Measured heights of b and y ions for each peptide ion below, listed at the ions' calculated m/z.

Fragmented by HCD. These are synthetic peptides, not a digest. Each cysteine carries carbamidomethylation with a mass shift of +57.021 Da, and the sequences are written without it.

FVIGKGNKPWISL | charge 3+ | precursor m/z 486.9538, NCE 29
mz 132.102 intens 35 "y1";
mz 247.144 intens 48 "b2";
mz 332.218 intens 3 "y3";
mz 360.228 intens 2 "b3";
mz 521.806 intens 10 "y9²⁺";
mz 550.317 intens 38 "y10²⁺";
mz 564.322 intens 2 "b10²⁺";
mz 606.859 intens 100 "y11²⁺";
mz 615.350 intens 9 "y5";
mz 656.393 intens 24 "y12²⁺";
mz 664.380 intens 3 "b12²⁺";
mz 743.445 intens 3 "y6";
mz 857.488 intens 2 "y7";
mz 914.509 intens 14 "y8";
mz 1099.626 intens 3 "y10"

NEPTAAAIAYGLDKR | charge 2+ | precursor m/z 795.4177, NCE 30
mz 175.119 intens 11 "y1";
mz 244.093 intens 27 "b2";
mz 303.214 intens 56 "y2";
mz 341.146 intens 5 "b3";
mz 411.727 intens 1 "y7²⁺";
mz 418.241 intens 4 "y3";
mz 442.193 intens 2 "b4";
mz 468.269 intens 1 "y8²⁺";
mz 503.788 intens 1 "y9²⁺";
mz 513.230 intens 5 "b5";
mz 531.325 intens 2 "y4";
mz 574.825 intens 8 "y11²⁺";
mz 584.267 intens 7 "b6";
mz 588.346 intens 15 "y5";
mz 625.349 intens 4 "y12²⁺";
mz 655.305 intens 8 "b7";
mz 673.875 intens 100 "y13²⁺";
mz 738.396 intens 3 "y14²⁺";
mz 751.410 intens 19 "y6";
mz 768.389 intens 4 "b8";
mz 822.447 intens 36 "y7";
mz 839.426 intens 1 "b9";
mz 935.531 intens 24 "y8";
mz 1002.489 intens 1 "b10";
mz 1006.568 intens 27 "y9";
mz 1077.605 intens 22 "y10";
mz 1148.642 intens 12 "y11";
mz 1249.690 intens 7 "y12";
mz 1287.622 intens 1 "b13";
mz 1346.743 intens 24 "y13"

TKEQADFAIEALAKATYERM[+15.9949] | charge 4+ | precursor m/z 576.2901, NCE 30
mz 166.053 intens 6 "y1";
mz 230.150 intens 6 "b2";
mz 307.634 intens 1 "y4²⁺";
mz 322.154 intens 4 "y2";
mz 337.161 intens 6 "b6²⁺";
mz 358.158 intens 1 "y5²⁺";
mz 359.193 intens 2 "b3";
mz 366.859 intens 1 "y9³⁺";
mz 410.695 intens 5 "b7²⁺";
mz 446.214 intens 6 "b8²⁺";
mz 451.197 intens 6 "y3";
mz 457.724 intens 11 "y7²⁺";
mz 471.247 intens 4 "y12³⁺";
mz 487.251 intens 4 "b4";
mz 493.242 intens 19 "y8²⁺";
mz 502.756 intens 3 "b9²⁺";
mz 549.784 intens 22 "y9²⁺";
mz 558.288 intens 7 "b5";
mz 585.303 intens 68 "y10²⁺";
mz 614.260 intens 9 "y4";
mz 649.824 intens 100 "y11²⁺";
mz 673.315 intens 21 "b6";
mz 706.366 intens 49 "y12²⁺";
mz 715.308 intens 15 "y5";
mz 734.368 intens 2 "y19³⁺";
mz 741.885 intens 24 "y13²⁺";
mz 786.345 intens 24 "y6";
mz 815.419 intens 5 "y14²⁺";
mz 820.384 intens 18 "b7";
mz 872.932 intens 3 "y15²⁺";
mz 891.421 intens 37 "b8";
mz 914.440 intens 9 "y7";
mz 985.477 intens 7 "y8";
mz 1004.505 intens 5 "b9";
mz 1098.561 intens 1 "y9"

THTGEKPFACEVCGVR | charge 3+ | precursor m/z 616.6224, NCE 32
mz 175.119 intens 12 "y1";
mz 239.114 intens 100 "b2";
mz 246.123 intens 2 "y4²⁺";
mz 274.187 intens 1 "y2";
mz 295.658 intens 1 "y5²⁺";
mz 331.209 intens 6 "y3";
mz 340.162 intens 11 "b3";
mz 376.190 intens 3 "b7²⁺";
mz 397.183 intens 1 "b4";
mz 440.194 intens 3 "y7²⁺";
mz 449.725 intens 2 "b8²⁺";
mz 485.243 intens 2 "b9²⁺";
mz 491.239 intens 20 "y4";
mz 526.226 intens 5 "b5";
mz 549.247 intens 1 "y9²⁺";
mz 565.258 intens 2 "b10²⁺";
mz 590.308 intens 18 "y5";
mz 597.773 intens 14 "y10²⁺";
mz 629.780 intens 3 "b11²⁺";
mz 654.321 intens 3 "b6";
mz 661.821 intens 11 "y11²⁺";
mz 679.314 intens 1 "b12²⁺";
mz 719.350 intens 17 "y6";
mz 726.342 intens 1 "y12²⁺";
mz 751.373 intens 1 "b7";
mz 754.853 intens 12 "y13²⁺";
mz 805.377 intens 34 "y14²⁺";
mz 879.381 intens 25 "y7";
mz 898.442 intens 1 "b8";
mz 950.418 intens 21 "y8";
mz 969.479 intens 1 "b9";
mz 1097.487 intens 8 "y9";
mz 1194.539 intens 41 "y10";
mz 1258.552 intens 1 "b11";
mz 1322.634 intens 1 "y11"

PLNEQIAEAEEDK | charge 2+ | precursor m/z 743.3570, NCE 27
mz 147.113 intens 11 "y1";
mz 211.144 intens 51 "b2";
mz 262.140 intens 25 "y2";
mz 325.187 intens 39 "b3";
mz 391.182 intens 17 "y3";
mz 454.230 intens 38 "b4";
mz 516.746 intens 1 "y9²⁺";
mz 520.225 intens 17 "y4";
mz 582.288 intens 41 "b5";
mz 591.262 intens 36 "y5";
mz 638.289 intens 8 "y11²⁺";
mz 694.831 intens 8 "y12²⁺";
mz 695.372 intens 37 "b6";
mz 720.305 intens 34 "y6";
mz 766.409 intens 14 "b7";
mz 791.342 intens 99 "y7";
mz 895.452 intens 16 "b8";
mz 904.426 intens 59 "y8";
mz 966.489 intens 7 "b9";
mz 1032.484 intens 44 "y9";
mz 1095.532 intens 6 "b10";
mz 1161.527 intens 32 "y10";
mz 1224.574 intens 6 "b11";
mz 1275.570 intens 100 "y11";
mz 1339.601 intens 6 "b12";
mz 1388.654 intens 14 "y12"

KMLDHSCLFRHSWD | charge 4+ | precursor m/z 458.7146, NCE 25
mz 134.045 intens 95 "y1";
mz 313.160 intens 13 "b5²⁺";
mz 320.124 intens 14 "y2";
mz 403.182 intens 5 "y9³⁺";
mz 430.214 intens 8 "b10³⁺";
mz 448.868 intens 16 "y10³⁺";
mz 475.901 intens 19 "b11³⁺";
mz 488.254 intens 10 "b4";
mz 493.233 intens 14 "b8²⁺";
mz 504.911 intens 63 "b12³⁺";
mz 524.905 intens 31 "y12³⁺";
mz 560.753 intens 10 "y8²⁺";
mz 566.938 intens 29 "b13³⁺";
mz 568.585 intens 100 "y13³⁺";
mz 604.269 intens 38 "y9²⁺";
mz 625.313 intens 7 "b5";
mz 644.818 intens 6 "b10²⁺";
mz 672.799 intens 8 "y10²⁺";
mz 730.312 intens 11 "y11²⁺";
mz 756.864 intens 15 "b12²⁺"

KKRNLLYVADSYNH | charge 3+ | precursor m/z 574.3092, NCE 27
mz 129.102 intens 40 "b2²⁺";
mz 156.077 intens 76 "y1";
mz 270.120 intens 14 "y2";
mz 320.716 intens 7 "b5²⁺";
mz 377.258 intens 53 "b6²⁺";
mz 403.177 intens 3 "y7²⁺";
mz 433.183 intens 7 "y3";
mz 458.790 intens 90 "b7²⁺";
mz 484.709 intens 2 "y8²⁺";
mz 508.324 intens 100 "b8²⁺";
mz 520.215 intens 25 "y4";
mz 543.843 intens 34 "b9²⁺";
mz 601.356 intens 17 "b10²⁺";
mz 635.242 intens 38 "y5";
mz 640.425 intens 6 "b5";
mz 644.872 intens 7 "b11²⁺";
mz 706.279 intens 91 "y6";
mz 726.404 intens 8 "b12²⁺";
mz 732.865 intens 4 "y12²⁺";
mz 753.509 intens 22 "b6";
mz 783.425 intens 22 "b13²⁺";
mz 796.913 intens 16 "y13²⁺";
mz 805.348 intens 31 "y7";
mz 916.573 intens 15 "b7";
mz 968.411 intens 25 "y8";
mz 1015.641 intens 3 "b8"

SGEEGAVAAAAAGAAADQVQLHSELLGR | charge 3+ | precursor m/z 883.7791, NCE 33
mz 145.061 intens 10 "b2";
mz 175.119 intens 31 "y1";
mz 232.140 intens 49 "y2";
mz 274.103 intens 45 "b3";
mz 294.179 intens 8 "y5²⁺";
mz 345.224 intens 24 "y3";
mz 403.146 intens 35 "b4";
mz 406.225 intens 10 "y7²⁺";
mz 458.309 intens 27 "y4";
mz 460.167 intens 6 "b5";
mz 531.205 intens 27 "b6";
mz 587.351 intens 16 "y5";
mz 630.273 intens 19 "b7";
mz 640.359 intens 22 "y11²⁺";
mz 674.383 intens 75 "y6";
mz 697.873 intens 19 "y12²⁺";
mz 701.310 intens 14 "b8";
mz 733.392 intens 21 "y13²⁺";
mz 768.910 intens 38 "y14²⁺";
mz 772.347 intens 13 "b9";
mz 804.429 intens 18 "y15²⁺";
mz 811.442 intens 100 "y7";
mz 832.939 intens 65 "y16²⁺";
mz 868.458 intens 70 "y17²⁺";
mz 903.977 intens 48 "y18²⁺";
mz 924.526 intens 56 "y8";
mz 939.495 intens 56 "y19²⁺";
mz 975.014 intens 39 "y20²⁺";
mz 1010.532 intens 35 "y21²⁺";
mz 1052.585 intens 90 "y9";
mz 1151.653 intens 41 "y10";
mz 1279.712 intens 38 "y11";
mz 1394.739 intens 45 "y12";
mz 1465.776 intens 47 "y13";
mz 1536.813 intens 40 "y14";
mz 1607.850 intens 16 "y15";
mz 1664.871 intens 25 "y16";
mz 1735.909 intens 11 "y17"

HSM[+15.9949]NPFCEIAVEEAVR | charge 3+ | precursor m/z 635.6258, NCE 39
mz 175.119 intens 56 "y1";
mz 225.098 intens 8 "b2";
mz 243.592 intens 9 "b4²⁺";
mz 274.187 intens 4 "y2";
mz 292.118 intens 13 "b5²⁺";
mz 345.224 intens 21 "y3";
mz 365.652 intens 4 "b6²⁺";
mz 372.134 intens 3 "b3";
mz 474.267 intens 24 "y4";
mz 486.177 intens 100 "b4";
mz 603.310 intens 43 "y5";
mz 702.378 intens 45 "y6";
mz 730.298 intens 29 "b6";
mz 773.415 intens 78 "y7";
mz 886.499 intens 37 "y8";
mz 890.328 intens 10 "b7";
mz 1015.542 intens 11 "y9";
mz 1019.371 intens 32 "b8";
mz 1175.573 intens 17 "y10"

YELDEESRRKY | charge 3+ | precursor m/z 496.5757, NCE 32
mz 182.081 intens 3 "y1";
mz 293.113 intens 13 "b2";
mz 310.176 intens 1 "y2";
mz 355.209 intens 4 "y5²⁺";
mz 419.730 intens 5 "y6²⁺";
mz 484.251 intens 22 "y7²⁺";
mz 541.765 intens 21 "y8²⁺";
mz 598.307 intens 100 "y9²⁺";
mz 653.823 intens 19 "b10²⁺";
mz 662.828 intens 76 "y10²⁺"

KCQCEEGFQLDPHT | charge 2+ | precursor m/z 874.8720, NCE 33
mz 120.066 intens 11 "y1";
mz 257.124 intens 44 "y2";
mz 289.133 intens 9 "b2";
mz 354.177 intens 100 "y3";
mz 417.191 intens 6 "b3";
mz 469.204 intens 10 "y4";
mz 582.288 intens 5 "y5";
mz 706.265 intens 9 "b5";
mz 835.307 intens 10 "b6";
mz 857.415 intens 6 "y7";
mz 892.329 intens 7 "b7";
mz 914.437 intens 7 "y8";
mz 1039.397 intens 10 "b8";
mz 1167.456 intens 7 "b9";
mz 1280.540 intens 5 "b10";
mz 1395.567 intens 15 "b11"

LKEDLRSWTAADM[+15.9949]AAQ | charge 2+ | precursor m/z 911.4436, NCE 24
mz 147.076 intens 10 "y1";
mz 218.114 intens 8 "y2";
mz 242.186 intens 5 "b2";
mz 289.151 intens 4 "y3";
mz 371.229 intens 3 "b3";
mz 436.186 intens 11 "y4";
mz 486.256 intens 11 "b4";
mz 551.213 intens 6 "y5";
mz 599.340 intens 2 "b5";
mz 600.822 intens 1 "b10²⁺";
mz 622.250 intens 5 "y6";
mz 636.341 intens 2 "b11²⁺";
mz 693.287 intens 7 "y7";
mz 693.854 intens 6 "b12²⁺";
mz 755.441 intens 5 "b6";
mz 767.372 intens 22 "b13²⁺";
mz 794.335 intens 6 "y8";
mz 802.891 intens 53 "b14²⁺";
mz 838.409 intens 100 "b15²⁺";
mz 842.473 intens 2 "b7";
mz 854.902 intens 3 "y15²⁺";
mz 980.414 intens 1 "y9";
mz 1028.552 intens 9 "b8";
mz 1067.446 intens 1 "y10";
mz 1129.600 intens 8 "b9";
mz 1200.637 intens 11 "b10";
mz 1223.547 intens 2 "y11";
mz 1271.674 intens 12 "b11";
mz 1336.631 intens 7 "y12";
mz 1386.701 intens 15 "b12";
mz 1451.658 intens 2 "y13";
mz 1533.737 intens 4 "b13";
mz 1580.701 intens 5 "y14";
mz 1604.774 intens 3 "b14";
mz 1675.811 intens 5 "b15"

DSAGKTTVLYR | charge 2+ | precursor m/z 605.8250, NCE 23
mz 175.119 intens 11 "y1";
mz 203.066 intens 4 "b2";
mz 274.103 intens 3 "b3";
mz 331.125 intens 16 "b4";
mz 338.182 intens 7 "y2";
mz 440.766 intens 13 "y7²⁺";
mz 451.266 intens 16 "y3";
mz 459.220 intens 16 "b5";
mz 469.277 intens 31 "y8²⁺";
mz 504.795 intens 58 "y9²⁺";
mz 548.311 intens 100 "y10²⁺";
mz 550.335 intens 8 "y4";
mz 560.267 intens 14 "b6";
mz 651.382 intens 24 "y5";
mz 661.315 intens 4 "b7";
mz 752.430 intens 97 "y6";
mz 760.384 intens 7 "b8";
mz 873.468 intens 7 "b9";
mz 880.525 intens 12 "y7";
mz 937.547 intens 23 "y8";
mz 1008.584 intens 4 "y9";
mz 1036.531 intens 6 "b10"